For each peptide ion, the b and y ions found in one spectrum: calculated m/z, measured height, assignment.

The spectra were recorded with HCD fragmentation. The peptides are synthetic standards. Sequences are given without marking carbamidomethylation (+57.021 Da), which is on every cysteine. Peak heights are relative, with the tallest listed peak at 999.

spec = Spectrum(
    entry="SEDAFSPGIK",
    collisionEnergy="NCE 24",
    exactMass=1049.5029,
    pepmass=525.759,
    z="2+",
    msms={
    147.11: (45, "y1"),
    217.08: (999, "b2"),
    260.20: (6, "y2"),
    317.22: (10, "y3"),
    324.69: (5, "y6^2+"),
    332.11: (408, "b3"),
    360.21: (4, "y7^2+"),
    403.15: (212, "b4"),
    414.27: (145, "y4"),
    417.72: (27, "y8^2+"),
    482.24: (32, "y9^2+"),
    501.30: (293, "y5"),
    550.21: (54, "b5"),
    637.25: (17, "b6"),
    648.37: (332, "y6"),
    719.41: (173, "y7"),
    834.44: (707, "y8"),
    904.40: (11, "b9"),
    963.48: (6, "y9")
}
)

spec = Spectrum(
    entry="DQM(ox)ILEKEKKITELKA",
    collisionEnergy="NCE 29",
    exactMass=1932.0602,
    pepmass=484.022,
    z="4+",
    msms={
    218.15: (92, "y2"),
    244.09: (270, "b2"),
    281.17: (35, "y5^2+"),
    331.23: (126, "y3"),
    337.71: (22, "y6^2+"),
    391.13: (96, "b3"),
    396.58: (75, "y10^3+"),
    401.76: (26, "y7^2+"),
    439.60: (55, "y11^3+"),
    458.26: (95, "b11^3+"),
    460.28: (100, "y4"),
    465.80: (87, "y8^2+"),
    477.29: (218, "y12^3+"),
    504.21: (45, "b4"),
    514.99: (274, "y13^3+"),
    530.32: (61, "y9^2+"),
    561.32: (178, "y5"),
    564.00: (999, "y14^3+"),
    594.37: (79, "y10^2+"),
    606.68: (45, "y15^3+"),
    615.34: (50, "b15^3+"),
    658.89: (97, "y11^2+"),
    674.41: (96, "y6"),
    715.43: (117, "y12^2+"),
    771.98: (29, "y13^2+")
}
)

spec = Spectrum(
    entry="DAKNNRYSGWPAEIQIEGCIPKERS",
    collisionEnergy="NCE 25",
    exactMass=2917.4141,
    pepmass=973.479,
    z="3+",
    msms={
    262.15: (143, "y2"),
    391.19: (102, "y3"),
    473.74: (147, "y8^2+"),
    596.78: (129, "b10^2+"),
    616.34: (999, "y5"),
    658.84: (221, "y11^2+"),
    680.82: (219, "b12^2+"),
    715.38: (200, "y12^2+"),
    745.34: (823, "b13^2+"),
    801.89: (398, "b14^2+"),
    863.94: (579, "y15^2+"),
    865.92: (884, "b15^2+"),
    889.46: (174, "y7"),
    922.46: (451, "b16^2+"),
    946.48: (624, "y8"),
    986.98: (366, "b17^2+"),
    1075.52: (623, "y9"),
    1095.51: (147, "b19^2+"),
    1152.05: (163, "b20^2+"),
    1188.59: (320, "y20^2+"),
    1188.60: (320, "y10"),
    1192.55: (422, "b10"),
    1316.66: (259, "y11")
}
)

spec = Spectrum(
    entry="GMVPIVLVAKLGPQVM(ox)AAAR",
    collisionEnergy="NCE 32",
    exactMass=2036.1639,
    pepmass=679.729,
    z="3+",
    msms={
    175.12: (133, "y1"),
    189.07: (464, "b2"),
    288.14: (146, "b3"),
    385.19: (31, "b4"),
    388.23: (38, "y4"),
    430.23: (107, "y8^2+"),
    458.74: (143, "y9^2+"),
    515.28: (33, "y10^2+"),
    535.27: (44, "y5"),
    579.33: (200, "y11^2+"),
    614.85: (415, "y12^2+"),
    634.33: (45, "y6"),
    664.38: (500, "y13^2+"),
    720.92: (626, "y14^2+"),
    762.39: (27, "y7"),
    770.46: (882, "y15^2+"),
    827.00: (166, "y16^2+"),
    859.45: (300, "y8"),
    875.52: (661, "y17^2+"),
    916.47: (999, "y9"),
    1029.55: (461, "y10"),
    1157.65: (111, "y11"),
    1228.68: (118, "y12"),
    1327.75: (32, "y13")
}
)

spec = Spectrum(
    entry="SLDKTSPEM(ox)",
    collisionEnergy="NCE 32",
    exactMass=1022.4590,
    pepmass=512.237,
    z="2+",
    msms={
    166.05: (999, "y1"),
    201.12: (287, "b2"),
    295.10: (89, "y2"),
    316.15: (73, "b3"),
    365.19: (15, "b7^2+"),
    392.15: (778, "y3"),
    444.25: (71, "b4"),
    479.18: (185, "y4"),
    545.29: (132, "b5"),
    580.23: (41, "y5"),
    632.33: (243, "b6"),
    708.32: (117, "y6"),
    729.38: (31, "b7"),
    823.35: (892, "y7"),
    858.42: (162, "b8"),
    936.43: (30, "y8")
}
)

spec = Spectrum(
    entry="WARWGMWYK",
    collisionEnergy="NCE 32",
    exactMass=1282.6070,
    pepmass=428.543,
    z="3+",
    msms={
    147.11: (949, "y1"),
    310.18: (751, "y2"),
    394.69: (72, "b6^2+"),
    496.26: (273, "y3"),
    513.75: (98, "y7^2+"),
    549.27: (999, "y8^2+"),
    569.26: (31, "b8^2+"),
    627.30: (50, "y4"),
    684.32: (101, "y5"),
    788.37: (714, "b6"),
    870.40: (68, "y6"),
    974.45: (27, "b7")
}
)